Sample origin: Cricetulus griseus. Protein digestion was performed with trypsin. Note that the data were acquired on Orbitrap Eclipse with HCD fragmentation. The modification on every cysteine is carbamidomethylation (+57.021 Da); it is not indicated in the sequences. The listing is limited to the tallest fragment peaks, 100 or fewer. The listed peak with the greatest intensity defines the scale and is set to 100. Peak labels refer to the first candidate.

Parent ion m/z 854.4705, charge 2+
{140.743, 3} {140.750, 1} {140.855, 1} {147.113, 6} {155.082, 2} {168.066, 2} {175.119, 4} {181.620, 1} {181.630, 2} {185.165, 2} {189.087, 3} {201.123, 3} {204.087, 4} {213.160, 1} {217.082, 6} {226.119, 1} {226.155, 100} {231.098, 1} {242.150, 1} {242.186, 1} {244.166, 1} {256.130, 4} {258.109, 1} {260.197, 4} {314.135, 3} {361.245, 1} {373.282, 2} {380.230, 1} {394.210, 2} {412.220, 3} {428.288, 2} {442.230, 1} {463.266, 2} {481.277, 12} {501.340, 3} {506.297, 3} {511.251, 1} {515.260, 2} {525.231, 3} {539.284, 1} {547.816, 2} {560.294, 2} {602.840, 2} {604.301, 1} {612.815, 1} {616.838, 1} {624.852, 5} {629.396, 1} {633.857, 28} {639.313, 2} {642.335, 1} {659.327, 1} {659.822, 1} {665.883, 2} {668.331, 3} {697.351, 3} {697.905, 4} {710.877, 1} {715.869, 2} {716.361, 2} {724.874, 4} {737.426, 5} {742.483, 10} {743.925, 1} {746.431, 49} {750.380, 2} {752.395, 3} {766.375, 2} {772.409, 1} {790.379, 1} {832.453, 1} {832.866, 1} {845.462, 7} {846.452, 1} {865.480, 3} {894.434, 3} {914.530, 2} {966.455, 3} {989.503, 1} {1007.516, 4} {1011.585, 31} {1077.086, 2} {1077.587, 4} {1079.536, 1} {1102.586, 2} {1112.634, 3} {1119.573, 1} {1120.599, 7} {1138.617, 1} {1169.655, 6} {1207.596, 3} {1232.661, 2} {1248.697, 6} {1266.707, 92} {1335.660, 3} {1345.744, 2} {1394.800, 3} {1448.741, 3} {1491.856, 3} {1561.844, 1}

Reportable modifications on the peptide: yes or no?
No, there is none to report.

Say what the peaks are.
y1 +K at 147.113, y2 +I at 260.197, y3 +L at 373.282, y4 +Q at 501.340, y5 +Q at 629.396, y6 +L at 742.483, y8 +GD at 914.530, y9 +P at 1011.585, y9++ at 506.297, y10 +T at 1112.634, y11 +G at 1169.655, y12 +P at 1266.707, y12++ at 633.857, y13 +K at 1394.800, y13++ at 697.905, y14 +P at 1491.856, y14++ at 746.431, b2 +SE at 217.082, b3 +P at 314.135, b4 +K at 442.230, b5 +P at 539.284, b7 +GT at 697.351, b10 +PGD at 966.455, b11 +L at 1079.536, b12 +Q at 1207.596, b12++ at 604.301, b13 +Q at 1335.660, b13++ at 668.331, b14 +L at 1448.741, b14++ at 724.874, y2-H2O at 242.186, y10-H2O++ at 547.816, y12-H2O at 1248.697, y12-H2O++ at 624.852, y14-H2O++ at 737.426, b13-H2O++ at 659.327, b13-NH3++ at 659.822, b14-H2O++ at 715.869, b14-NH3++ at 716.361, b15-H2O++ at 772.409, a2 at 189.087, precursor-H2O++ at 845.462, int(PG) at 155.082, int(PK) at 226.155, int(LQ) at 242.150, int(PGT) at 256.130, int(PKPG) at 380.230, int(PKPGT) at 481.277, int(PGDLQ) at 511.251, int(PGTPGD) at 525.231, int(PGDLQQ) at 639.313

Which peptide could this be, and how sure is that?
SEPKPGTPGDLQQLIK
Reliability: secure

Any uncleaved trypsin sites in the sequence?
No missed sites.